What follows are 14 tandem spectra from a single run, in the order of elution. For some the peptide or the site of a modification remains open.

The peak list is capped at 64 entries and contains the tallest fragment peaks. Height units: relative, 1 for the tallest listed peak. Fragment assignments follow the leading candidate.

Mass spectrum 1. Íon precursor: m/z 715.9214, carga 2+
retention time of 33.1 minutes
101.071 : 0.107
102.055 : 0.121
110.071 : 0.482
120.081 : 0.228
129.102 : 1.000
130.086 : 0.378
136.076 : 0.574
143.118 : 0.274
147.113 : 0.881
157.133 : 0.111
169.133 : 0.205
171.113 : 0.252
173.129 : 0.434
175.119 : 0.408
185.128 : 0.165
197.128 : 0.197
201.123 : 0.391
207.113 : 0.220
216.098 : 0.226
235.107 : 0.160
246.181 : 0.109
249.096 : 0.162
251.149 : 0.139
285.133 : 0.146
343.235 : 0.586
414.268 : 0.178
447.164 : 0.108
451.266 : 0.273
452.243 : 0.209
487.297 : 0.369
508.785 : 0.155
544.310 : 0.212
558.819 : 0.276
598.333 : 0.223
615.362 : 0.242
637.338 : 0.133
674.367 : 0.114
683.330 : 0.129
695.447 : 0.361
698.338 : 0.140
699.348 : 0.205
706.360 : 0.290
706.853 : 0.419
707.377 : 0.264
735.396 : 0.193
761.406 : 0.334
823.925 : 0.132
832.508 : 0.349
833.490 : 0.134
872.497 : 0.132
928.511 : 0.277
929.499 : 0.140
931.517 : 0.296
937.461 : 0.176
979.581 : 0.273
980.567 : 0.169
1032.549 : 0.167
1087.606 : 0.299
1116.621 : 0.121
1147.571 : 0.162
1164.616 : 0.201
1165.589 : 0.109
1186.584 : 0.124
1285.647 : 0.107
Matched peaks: 110.071 is imm. H, 120.081 is imm. F, 129.102 is y(1)-H2O, 130.086 is y(1)-NH3, 147.113 is y(1), 157.133 is internal AI-CO, 169.133 is internal PV-CO, 173.129 is a(2), 185.128 is internal AI, 197.128 is internal PV, 201.123 is b(2), 246.181 is y(2), 251.149 is internal LH, 285.133 is internal HF, 343.235 is y(3), 414.268 is y(4), 451.266 is b(4), 452.243 is b(8)++, 508.785 is b(9)++, 544.310 is b(10)++, 558.819 is y(10)++, 598.333 is b(5), 615.362 is y(11)++, 695.447 is y(7), 735.396 is b(6), 832.508 is y(8), 979.581 is y(9), 1087.606 is b(10), 1116.621 is y(10)
Likeliest peptide: TVLHFHPAIAPVK via the M+1 peak
How sure: uncertain, 50%
Other candidates: TVLHFHPALAPVK via the M+1 peak [uncertain, 50%]

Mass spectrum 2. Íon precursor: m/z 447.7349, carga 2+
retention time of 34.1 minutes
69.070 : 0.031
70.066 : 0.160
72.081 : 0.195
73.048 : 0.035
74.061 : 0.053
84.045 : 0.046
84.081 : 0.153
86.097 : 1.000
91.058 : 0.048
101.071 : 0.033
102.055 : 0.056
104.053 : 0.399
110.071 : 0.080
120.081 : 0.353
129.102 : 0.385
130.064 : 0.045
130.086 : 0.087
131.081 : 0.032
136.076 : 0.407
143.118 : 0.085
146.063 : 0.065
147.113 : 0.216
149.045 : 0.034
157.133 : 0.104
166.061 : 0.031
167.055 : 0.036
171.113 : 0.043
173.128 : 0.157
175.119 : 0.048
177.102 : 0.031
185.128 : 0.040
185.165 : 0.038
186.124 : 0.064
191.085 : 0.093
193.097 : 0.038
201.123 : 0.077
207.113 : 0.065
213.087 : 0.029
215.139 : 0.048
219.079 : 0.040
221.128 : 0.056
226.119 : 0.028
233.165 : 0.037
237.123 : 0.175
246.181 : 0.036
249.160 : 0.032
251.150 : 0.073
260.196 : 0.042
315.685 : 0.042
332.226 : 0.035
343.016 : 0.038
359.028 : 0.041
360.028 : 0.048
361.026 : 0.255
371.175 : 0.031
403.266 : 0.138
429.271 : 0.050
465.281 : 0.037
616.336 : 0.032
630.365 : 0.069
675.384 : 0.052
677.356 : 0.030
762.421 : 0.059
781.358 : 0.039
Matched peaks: 72.081 is imm. V, 84.081 is imm. K-NH3, 86.097 is imm. L/I, 104.053 is imm. M, 129.102 is y(1)-H2O, 130.086 is y(1)-NH3, 147.113 is y(1), 191.085 is a(2), 219.079 is b(2), 246.181 is y(2), 675.384 is y(6), 762.421 is y(7)
Likeliest peptide: MSAMNLVK via the M+1 peak
How sure: outside chance, 35%

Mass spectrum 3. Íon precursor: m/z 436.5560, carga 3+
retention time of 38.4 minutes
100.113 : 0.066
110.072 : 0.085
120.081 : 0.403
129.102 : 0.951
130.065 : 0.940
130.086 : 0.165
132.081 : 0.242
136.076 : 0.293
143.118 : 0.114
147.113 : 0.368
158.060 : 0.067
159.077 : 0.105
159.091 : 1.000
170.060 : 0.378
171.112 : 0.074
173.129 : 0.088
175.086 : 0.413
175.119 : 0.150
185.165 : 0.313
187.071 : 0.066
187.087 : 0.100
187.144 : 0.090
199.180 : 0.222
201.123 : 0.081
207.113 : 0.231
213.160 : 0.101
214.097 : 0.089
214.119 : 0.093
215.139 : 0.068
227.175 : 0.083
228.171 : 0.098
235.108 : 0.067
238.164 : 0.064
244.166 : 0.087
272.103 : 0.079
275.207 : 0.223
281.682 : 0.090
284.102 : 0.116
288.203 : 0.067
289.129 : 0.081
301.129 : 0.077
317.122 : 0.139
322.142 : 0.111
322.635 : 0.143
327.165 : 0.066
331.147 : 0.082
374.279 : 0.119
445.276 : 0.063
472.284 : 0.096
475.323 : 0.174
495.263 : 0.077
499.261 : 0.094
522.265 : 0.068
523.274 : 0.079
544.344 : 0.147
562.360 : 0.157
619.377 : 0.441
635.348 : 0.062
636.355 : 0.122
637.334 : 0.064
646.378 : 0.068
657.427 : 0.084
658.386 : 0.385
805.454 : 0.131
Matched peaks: 129.102 is y(1)-H2O, 130.086 is y(1)-NH3, 147.113 is y(1), 159.091 is imm. W, 238.164 is y(4)++, 275.207 is y(2), 281.682 is y(5)++, 284.102 is b(2)-NH3, 301.129 is b(2), 374.279 is y(3), 475.323 is y(4), 495.263 is y(8)-H2O++, 544.344 is y(5)-H2O, 562.360 is y(5), 619.377 is y(6), 805.454 is y(7)
Likeliest peptide: WNW[+15.9949]WGSTVKK
How sure: favoured, 75%

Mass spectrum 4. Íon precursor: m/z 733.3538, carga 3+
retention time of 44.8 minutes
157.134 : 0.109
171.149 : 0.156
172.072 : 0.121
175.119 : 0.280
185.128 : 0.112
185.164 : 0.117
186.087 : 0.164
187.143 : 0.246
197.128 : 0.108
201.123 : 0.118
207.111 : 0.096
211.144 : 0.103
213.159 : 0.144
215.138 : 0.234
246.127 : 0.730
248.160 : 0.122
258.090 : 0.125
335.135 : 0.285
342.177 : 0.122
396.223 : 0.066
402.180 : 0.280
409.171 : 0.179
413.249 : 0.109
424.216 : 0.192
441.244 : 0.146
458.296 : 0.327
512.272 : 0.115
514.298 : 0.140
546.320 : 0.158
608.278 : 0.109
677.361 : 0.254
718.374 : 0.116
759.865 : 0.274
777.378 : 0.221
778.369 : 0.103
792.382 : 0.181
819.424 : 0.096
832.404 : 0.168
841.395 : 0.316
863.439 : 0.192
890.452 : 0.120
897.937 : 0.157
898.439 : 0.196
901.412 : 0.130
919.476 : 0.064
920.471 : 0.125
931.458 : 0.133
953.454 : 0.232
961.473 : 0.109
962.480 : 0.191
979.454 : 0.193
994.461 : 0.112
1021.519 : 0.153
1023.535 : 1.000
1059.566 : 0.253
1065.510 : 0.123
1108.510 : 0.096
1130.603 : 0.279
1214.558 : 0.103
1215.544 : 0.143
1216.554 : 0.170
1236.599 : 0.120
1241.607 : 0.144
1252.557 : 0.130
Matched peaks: 248.160 is y(2), 458.296 is y(4), 718.374 is y(6), 777.378 is b(7), 819.424 is y(7), 890.452 is b(8), 979.454 is y(8), 1108.510 is y(9)
Likeliest peptide: GFKSDIEIAQEC[+57.0215]TMEPITK via the M+1 peak
How sure: favoured, 80%
Other candidates: GFKSDIEIAQ[+0.9840]EC[+57.0215]TMEPITK [outside chance, 5%]

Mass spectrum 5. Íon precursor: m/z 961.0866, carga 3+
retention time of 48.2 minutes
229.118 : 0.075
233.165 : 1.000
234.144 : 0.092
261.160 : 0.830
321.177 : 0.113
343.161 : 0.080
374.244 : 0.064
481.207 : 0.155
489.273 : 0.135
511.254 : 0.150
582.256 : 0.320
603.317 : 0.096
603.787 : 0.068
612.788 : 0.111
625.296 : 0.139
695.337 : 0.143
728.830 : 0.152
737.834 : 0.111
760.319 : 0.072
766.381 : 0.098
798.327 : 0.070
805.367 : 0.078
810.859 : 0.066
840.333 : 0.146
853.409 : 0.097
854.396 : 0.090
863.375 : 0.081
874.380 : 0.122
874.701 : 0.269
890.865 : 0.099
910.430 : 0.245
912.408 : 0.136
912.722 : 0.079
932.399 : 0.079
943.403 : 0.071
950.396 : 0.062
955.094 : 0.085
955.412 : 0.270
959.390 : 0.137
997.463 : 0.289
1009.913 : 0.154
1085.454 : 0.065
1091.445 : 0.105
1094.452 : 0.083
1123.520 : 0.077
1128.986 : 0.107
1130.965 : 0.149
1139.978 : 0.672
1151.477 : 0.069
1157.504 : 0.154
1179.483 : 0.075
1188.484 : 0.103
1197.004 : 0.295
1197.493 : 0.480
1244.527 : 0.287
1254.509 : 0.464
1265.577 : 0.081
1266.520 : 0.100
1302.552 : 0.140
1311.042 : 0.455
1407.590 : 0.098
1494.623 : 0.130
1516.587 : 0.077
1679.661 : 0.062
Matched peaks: no ion series assigned
Likeliest peptide: unknown

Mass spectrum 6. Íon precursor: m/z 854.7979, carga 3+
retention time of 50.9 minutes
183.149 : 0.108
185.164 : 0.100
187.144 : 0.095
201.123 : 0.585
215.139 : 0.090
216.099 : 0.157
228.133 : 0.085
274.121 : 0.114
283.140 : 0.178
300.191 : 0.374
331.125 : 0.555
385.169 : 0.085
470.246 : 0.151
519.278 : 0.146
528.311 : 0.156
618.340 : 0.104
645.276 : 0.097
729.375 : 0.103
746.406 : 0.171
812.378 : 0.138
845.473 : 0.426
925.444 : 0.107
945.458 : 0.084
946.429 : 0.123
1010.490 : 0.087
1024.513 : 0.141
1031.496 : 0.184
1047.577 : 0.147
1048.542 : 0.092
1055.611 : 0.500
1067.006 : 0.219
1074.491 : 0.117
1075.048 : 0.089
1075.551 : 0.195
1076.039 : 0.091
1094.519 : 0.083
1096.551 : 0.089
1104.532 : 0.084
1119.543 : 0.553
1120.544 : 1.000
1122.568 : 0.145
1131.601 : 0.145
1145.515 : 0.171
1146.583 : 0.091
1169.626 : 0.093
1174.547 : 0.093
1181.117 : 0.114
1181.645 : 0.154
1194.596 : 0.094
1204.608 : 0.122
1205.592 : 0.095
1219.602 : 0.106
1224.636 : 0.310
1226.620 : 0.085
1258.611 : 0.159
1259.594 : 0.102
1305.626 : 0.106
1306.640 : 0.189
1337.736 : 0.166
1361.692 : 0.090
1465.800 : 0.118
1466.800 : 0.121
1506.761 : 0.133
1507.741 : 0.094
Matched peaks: 201.123 is b(2), 283.140 is internal PAN, 300.191 is b(3), 519.278 is y(5), 528.311 is y(10)++, 618.340 is y(6), 729.375 is y(7)-NH3, 746.406 is y(7), 845.473 is y(8), 1055.611 is y(10), 1075.048 is y(21)++, 1075.551 is y(21)++ iso1, 1131.601 is y(22)++, 1181.117 is y(23)++, 1224.636 is b(12), 1337.736 is y(13), 1465.800 is y(15), 1466.800 is y(15) iso1, 1506.761 is b(15)
Likeliest peptide: TVVISMSQHLGAPANPIVQVGDTVK via the M+1 peak
How sure: probable, 90%
Cleavages seen: 10 of 24

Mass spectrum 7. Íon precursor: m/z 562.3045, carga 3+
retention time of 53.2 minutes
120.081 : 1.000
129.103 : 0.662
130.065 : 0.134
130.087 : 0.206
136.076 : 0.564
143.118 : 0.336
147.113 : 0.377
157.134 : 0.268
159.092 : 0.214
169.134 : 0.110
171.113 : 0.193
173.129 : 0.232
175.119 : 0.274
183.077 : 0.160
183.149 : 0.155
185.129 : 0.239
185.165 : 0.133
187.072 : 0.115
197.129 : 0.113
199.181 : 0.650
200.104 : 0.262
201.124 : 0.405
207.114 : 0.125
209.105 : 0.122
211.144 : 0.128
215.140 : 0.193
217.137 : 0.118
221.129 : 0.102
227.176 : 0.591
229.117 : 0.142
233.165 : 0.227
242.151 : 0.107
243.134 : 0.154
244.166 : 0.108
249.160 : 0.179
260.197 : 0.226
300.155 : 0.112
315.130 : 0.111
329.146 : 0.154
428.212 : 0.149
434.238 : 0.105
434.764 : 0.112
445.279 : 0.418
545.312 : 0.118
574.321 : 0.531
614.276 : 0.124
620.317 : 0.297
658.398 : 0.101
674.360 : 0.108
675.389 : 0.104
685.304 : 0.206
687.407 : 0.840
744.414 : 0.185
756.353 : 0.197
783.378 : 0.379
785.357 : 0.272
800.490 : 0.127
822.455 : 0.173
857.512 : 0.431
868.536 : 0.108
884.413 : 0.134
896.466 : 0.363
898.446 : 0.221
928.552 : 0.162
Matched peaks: 129.103 is y(1)-H2O, 130.087 is y(1)-NH3, 147.113 is y(1), 183.077 is b(2)-NH3, 200.104 is b(2), 242.151 is internal AGI, 260.197 is y(2), 300.155 is internal EAV, 315.130 is internal EGQ, 329.146 is b(3), 428.212 is internal QEAV, 445.279 is y(4), 574.321 is y(5), 614.276 is b(6), 687.407 is y(6), 756.353 is b(8), 800.490 is y(7), 857.512 is y(8), 884.413 is b(10), 928.552 is y(9)
Likeliest peptide: AQEAVDAAAGILEGQIK via the M+1 peak
How sure: secure, 99%
Cleavages seen: 11 of 16

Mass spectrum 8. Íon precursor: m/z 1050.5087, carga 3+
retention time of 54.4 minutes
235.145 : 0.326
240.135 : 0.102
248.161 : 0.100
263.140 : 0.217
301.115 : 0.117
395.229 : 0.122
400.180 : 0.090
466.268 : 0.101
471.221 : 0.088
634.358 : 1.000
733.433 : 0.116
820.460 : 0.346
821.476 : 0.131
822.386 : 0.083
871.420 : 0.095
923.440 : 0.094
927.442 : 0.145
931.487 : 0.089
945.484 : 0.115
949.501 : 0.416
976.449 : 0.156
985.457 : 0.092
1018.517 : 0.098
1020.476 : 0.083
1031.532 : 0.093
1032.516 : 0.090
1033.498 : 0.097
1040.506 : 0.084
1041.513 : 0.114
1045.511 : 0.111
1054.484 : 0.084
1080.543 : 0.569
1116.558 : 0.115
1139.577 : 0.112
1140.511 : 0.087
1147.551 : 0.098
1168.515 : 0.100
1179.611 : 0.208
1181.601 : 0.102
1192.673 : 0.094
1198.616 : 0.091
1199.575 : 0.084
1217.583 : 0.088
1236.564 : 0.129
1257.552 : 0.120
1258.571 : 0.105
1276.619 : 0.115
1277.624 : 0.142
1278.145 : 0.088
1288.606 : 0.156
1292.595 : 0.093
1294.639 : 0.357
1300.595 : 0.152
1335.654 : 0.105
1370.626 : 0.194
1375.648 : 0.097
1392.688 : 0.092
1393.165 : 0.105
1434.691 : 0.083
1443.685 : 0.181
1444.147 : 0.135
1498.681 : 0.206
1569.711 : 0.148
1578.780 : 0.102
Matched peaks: 235.145 is a(2), 240.135 is internal PAA, 248.161 is y(2), 263.140 is b(2), 395.229 is y(3), 466.268 is y(4), 634.358 is y(6), 733.433 is y(7), 820.460 is y(8), 927.442 is b(17)++, 931.487 is y(9)-H2O, 949.501 is y(9), 976.449 is b(18)-NH3++, 1080.543 is y(10), 1179.611 is y(11), 1198.616 is y(22)++, 1257.552 is b(11), 1276.619 is y(12)-H2O, 1277.624 is y(24)++, 1294.639 is y(12), 1370.626 is b(12), 1392.688 is y(26)++, 1434.691 is y(27)-NH3++, 1498.681 is b(13), 1569.711 is b(14), 1578.780 is y(15)
Likeliest peptide: VYTDDSAAYRDIQAGNLDVMESVPAAFTK via the M+2 peak
How sure: secure, 98%
Cleavages seen: 18 of 28

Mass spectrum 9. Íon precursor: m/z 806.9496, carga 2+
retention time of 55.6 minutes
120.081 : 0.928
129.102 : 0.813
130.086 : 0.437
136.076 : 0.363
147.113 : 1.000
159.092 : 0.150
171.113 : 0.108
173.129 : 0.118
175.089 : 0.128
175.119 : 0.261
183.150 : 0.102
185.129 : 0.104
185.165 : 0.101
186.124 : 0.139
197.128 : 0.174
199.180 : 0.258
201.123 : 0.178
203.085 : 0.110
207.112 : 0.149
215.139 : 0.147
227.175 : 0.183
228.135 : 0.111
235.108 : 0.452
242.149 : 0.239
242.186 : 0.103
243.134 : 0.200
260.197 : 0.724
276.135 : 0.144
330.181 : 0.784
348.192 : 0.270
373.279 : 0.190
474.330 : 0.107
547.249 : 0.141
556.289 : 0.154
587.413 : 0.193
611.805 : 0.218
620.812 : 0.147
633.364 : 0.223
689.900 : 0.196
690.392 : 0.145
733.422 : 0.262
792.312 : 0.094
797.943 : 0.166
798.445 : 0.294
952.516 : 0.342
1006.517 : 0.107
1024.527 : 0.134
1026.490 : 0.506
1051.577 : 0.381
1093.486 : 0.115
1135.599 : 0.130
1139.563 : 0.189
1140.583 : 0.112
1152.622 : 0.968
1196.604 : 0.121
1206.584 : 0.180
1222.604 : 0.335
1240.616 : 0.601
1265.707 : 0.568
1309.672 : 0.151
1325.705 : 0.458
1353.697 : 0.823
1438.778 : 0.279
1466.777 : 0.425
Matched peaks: 120.081 is imm. F, 129.102 is y(1)-H2O, 130.086 is y(1)-NH3, 147.113 is y(1), 173.129 is internal SI-CO, 197.128 is internal LT-H2O, 199.180 is internal IL-CO, 201.123 is internal SI, 207.112 is a(2), 215.139 is internal LT, 227.175 is internal IL, 235.108 is b(2), 242.186 is y(2)-H2O, 260.197 is y(2), 330.181 is b(3)-H2O, 348.192 is b(3), 373.279 is y(3), 474.330 is y(4), 587.413 is y(5), 633.364 is y(11)++, 689.900 is y(12)++, 733.422 is y(13)++, 797.943 is precursor-H2O++, 798.445 is precursor-NH3++, 952.516 is y(8), 1026.490 is b(9), 1051.577 is y(9), 1135.599 is y(10)-NH3, 1139.563 is b(10), 1152.622 is y(10), 1222.604 is b(11)-H2O, 1240.616 is b(11), 1265.707 is y(11), 1325.705 is a(12), 1353.697 is b(12), 1466.777 is b(13)
Likeliest peptide: FSILTVNNDITLLK plus a sodium ion in place of a proton (+21.982 Da), site not determined
How sure: probable, 90%

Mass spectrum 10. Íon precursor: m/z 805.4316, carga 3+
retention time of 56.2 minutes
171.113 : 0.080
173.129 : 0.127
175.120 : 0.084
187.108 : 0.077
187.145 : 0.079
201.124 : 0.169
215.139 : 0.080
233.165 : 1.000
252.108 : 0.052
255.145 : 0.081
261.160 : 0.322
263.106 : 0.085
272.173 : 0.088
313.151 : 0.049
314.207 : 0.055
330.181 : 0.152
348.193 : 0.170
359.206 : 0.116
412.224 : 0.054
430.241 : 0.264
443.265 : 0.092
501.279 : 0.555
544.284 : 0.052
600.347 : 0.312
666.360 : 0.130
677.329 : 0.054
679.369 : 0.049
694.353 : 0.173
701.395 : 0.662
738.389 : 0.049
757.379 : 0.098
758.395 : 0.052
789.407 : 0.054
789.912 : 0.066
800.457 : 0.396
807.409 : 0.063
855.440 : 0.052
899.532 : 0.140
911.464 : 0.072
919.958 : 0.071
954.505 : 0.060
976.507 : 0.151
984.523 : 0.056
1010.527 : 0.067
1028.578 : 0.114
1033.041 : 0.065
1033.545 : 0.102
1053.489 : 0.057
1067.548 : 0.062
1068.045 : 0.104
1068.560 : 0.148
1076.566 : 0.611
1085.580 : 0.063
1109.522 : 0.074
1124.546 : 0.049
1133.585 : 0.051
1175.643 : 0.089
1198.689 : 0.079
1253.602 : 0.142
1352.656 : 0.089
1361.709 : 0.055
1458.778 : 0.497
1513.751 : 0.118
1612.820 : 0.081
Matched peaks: 171.113 is internal VA, 173.129 is internal IS-CO, 175.120 is y(1), 201.124 is internal IS, 233.165 is a(2), 252.108 is internal NH, 255.145 is y(2)-NH3, 261.160 is b(2), 272.173 is y(2), 314.207 is internal ISL, 330.181 is b(3)-H2O, 348.193 is b(3), 359.206 is y(3), 430.241 is y(4), 443.265 is b(4)-H2O, 501.279 is y(5), 600.347 is y(6), 701.395 is y(7), 757.379 is b(12)++, 789.912 is y(14)-NH3++, 800.457 is y(8), 855.440 is y(15)++, 899.532 is y(9), 919.958 is y(16)++, 954.505 is b(8), 976.507 is y(17)++, 1028.578 is y(10), 1033.041 is y(18)++, 1033.545 is b(9)-H2O, 1068.045 is y(19)-NH3++, 1076.566 is y(19)++, 1175.643 is y(11), 1458.778 is y(13), 1513.751 is b(12), 1612.820 is b(13)
Likeliest peptide: FISLLENHPWFEVVTVAASPR via the M+2 peak
How sure: secure, 99%
Cleavages seen: 17 of 20

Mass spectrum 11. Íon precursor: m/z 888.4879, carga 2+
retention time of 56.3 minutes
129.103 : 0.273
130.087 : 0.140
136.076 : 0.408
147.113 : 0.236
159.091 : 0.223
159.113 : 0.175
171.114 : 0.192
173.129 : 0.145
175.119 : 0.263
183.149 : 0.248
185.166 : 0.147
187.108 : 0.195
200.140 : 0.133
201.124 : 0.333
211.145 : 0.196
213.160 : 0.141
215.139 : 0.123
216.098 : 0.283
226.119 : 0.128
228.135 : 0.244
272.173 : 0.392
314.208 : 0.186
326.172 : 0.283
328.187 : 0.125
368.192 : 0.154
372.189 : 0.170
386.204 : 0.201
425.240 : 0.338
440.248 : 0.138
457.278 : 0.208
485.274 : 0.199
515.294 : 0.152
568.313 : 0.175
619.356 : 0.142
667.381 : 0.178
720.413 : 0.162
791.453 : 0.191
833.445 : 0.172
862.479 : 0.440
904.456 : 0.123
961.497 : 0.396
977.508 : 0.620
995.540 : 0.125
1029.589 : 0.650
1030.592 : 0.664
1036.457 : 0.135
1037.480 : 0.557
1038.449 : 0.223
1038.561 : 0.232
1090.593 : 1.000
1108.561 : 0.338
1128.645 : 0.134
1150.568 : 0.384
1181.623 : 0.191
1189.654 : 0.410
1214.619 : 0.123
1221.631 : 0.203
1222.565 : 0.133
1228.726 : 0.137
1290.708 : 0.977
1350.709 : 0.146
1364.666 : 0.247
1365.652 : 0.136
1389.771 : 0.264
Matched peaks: 171.114 is b(2), 175.119 is y(1), 272.173 is y(2), 314.208 is internal TVL, 328.187 is internal VLD, 368.192 is b(4)-H2O, 372.189 is internal GSQV, 386.204 is b(4), 457.278 is a(5), 485.274 is b(5), 515.294 is y(4)-NH3, 568.313 is b(6)-H2O, 619.356 is y(5), 667.381 is b(7)-H2O, 862.479 is y(8), 977.508 is y(9), 1090.593 is y(10), 1189.654 is y(11), 1290.708 is y(12), 1389.771 is y(13)
Likeliest peptide: LGSQVTVLDAATSFLPR via the M+1 peak
How sure: secure, 99%
Cleavages seen: 10 of 16

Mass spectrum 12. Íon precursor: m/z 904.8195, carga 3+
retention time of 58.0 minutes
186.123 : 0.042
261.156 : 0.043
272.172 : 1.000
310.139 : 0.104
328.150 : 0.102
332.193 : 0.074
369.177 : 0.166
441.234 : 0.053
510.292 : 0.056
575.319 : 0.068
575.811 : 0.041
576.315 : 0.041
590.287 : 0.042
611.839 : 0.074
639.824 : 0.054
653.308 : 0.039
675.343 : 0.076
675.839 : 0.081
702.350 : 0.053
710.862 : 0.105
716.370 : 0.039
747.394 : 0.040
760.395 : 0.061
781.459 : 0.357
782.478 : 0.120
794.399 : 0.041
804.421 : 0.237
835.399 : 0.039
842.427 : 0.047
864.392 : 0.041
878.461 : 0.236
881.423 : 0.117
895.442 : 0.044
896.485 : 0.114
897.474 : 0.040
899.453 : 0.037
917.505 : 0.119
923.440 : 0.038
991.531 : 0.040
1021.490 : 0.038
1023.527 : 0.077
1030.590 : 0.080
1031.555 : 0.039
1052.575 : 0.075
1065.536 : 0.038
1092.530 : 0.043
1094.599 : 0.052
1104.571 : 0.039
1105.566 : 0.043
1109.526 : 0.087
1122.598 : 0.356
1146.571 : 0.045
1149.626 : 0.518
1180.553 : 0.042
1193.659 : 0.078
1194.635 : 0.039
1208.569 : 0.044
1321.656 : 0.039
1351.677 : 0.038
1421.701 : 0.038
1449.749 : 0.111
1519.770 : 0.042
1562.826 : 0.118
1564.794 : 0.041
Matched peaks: 272.172 is y(2), 310.139 is internal PTE-H2O, 328.150 is internal PTE, 369.177 is internal PGVD, 441.234 is internal PTEL, 510.292 is internal PAILD, 575.319 is y(11)++, 653.308 is internal PFFNF, 716.370 is b(12)-H2O++, 781.459 is y(7), 896.485 is y(8), 1023.527 is b(8), 1052.575 is y(10), 1094.599 is a(9), 1105.566 is b(9)-NH3, 1122.598 is b(9), 1149.626 is y(11), 1449.749 is b(12), 1562.826 is b(13)
Likeliest peptide: KIPFFNFEVPTELPGVDPAILDPR via the M+1 peak
How sure: probable, 90%
Cleavages seen: 8 of 23

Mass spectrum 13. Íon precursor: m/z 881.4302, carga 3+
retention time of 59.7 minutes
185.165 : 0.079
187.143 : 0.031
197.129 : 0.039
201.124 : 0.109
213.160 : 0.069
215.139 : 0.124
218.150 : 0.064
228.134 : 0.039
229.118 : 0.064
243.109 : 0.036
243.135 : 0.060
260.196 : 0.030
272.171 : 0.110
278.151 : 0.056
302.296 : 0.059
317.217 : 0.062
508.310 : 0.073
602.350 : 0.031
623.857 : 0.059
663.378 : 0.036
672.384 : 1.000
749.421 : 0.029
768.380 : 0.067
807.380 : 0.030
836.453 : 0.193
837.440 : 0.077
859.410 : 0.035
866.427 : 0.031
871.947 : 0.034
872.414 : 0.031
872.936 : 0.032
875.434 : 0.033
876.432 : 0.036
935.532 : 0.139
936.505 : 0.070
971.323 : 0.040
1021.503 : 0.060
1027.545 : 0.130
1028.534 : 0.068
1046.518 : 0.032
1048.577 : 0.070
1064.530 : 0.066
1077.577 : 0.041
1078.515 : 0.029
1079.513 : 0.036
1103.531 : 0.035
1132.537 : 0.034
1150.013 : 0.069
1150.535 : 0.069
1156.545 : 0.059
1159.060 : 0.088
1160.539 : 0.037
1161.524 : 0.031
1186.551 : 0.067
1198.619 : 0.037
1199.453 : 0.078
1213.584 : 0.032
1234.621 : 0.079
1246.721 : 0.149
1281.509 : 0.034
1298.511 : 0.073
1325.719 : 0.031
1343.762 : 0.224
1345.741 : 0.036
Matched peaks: 185.165 is internal LV-CO, 187.143 is internal TL-CO, 197.129 is internal VP, 201.124 is y(2)-NH3, 213.160 is internal LV, 215.139 is internal TL, 218.150 is y(2), 229.118 is internal DI, 317.217 is y(3), 602.350 is y(6), 623.857 is y(12)++, 663.378 is y(13)-H2O++, 672.384 is y(13)++, 749.421 is y(7), 836.453 is y(8), 875.434 is precursor-NH3+++, 935.532 is y(9), 1199.453 is b(11), 1246.721 is y(12), 1281.509 is b(12)-NH3, 1298.511 is b(12), 1343.762 is y(13)
Likeliest peptide: DSM[+15.9949]SGTFNDIDVPPTLVSFAVDVAK via the M+1 peak
How sure: probable, 90%
Cleavages seen: 9 of 24

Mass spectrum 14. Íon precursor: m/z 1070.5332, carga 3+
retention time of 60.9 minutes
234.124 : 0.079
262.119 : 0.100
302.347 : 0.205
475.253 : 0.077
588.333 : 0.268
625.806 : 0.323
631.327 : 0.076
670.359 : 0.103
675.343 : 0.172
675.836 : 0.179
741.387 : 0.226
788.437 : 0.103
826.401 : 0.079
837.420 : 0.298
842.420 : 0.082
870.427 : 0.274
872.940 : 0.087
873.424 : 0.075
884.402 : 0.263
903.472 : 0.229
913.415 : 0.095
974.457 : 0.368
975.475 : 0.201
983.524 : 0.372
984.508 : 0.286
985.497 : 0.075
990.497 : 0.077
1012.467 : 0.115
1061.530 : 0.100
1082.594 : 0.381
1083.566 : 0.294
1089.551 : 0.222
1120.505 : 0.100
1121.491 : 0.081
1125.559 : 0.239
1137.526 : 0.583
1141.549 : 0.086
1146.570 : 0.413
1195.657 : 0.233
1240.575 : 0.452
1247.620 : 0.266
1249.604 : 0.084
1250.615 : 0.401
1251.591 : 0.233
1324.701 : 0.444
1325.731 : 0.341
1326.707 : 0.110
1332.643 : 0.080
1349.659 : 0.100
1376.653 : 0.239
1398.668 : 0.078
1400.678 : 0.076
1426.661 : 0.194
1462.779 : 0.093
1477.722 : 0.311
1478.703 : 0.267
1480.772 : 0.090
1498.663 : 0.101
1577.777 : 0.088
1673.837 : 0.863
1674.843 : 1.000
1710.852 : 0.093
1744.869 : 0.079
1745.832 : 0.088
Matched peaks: 670.359 is y(6), 741.387 is y(7), 870.427 is y(8), 884.402 is b(8), 975.475 is y(18)-NH3++, 983.524 is y(9), 1012.467 is b(9), 1082.594 is y(10), 1089.551 is y(20)-NH3++, 1125.559 is b(10), 1195.657 is y(11), 1240.575 is b(11), 1324.701 is y(12), 1332.643 is y(24)++, 1398.668 is a(12), 1426.661 is b(12), 1462.779 is y(14)-H2O
Likeliest peptide: VSAERDPEQIDWANDGVEIVLEATGFFAK via the M+3 peak
How sure: favoured, 80%
Other candidates: VSAERDPEQIDWAN[+0.9840]DGVEIVLEATGFFAK via the M+2 peak [outside chance, 5%]

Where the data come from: The protease used was trypsin.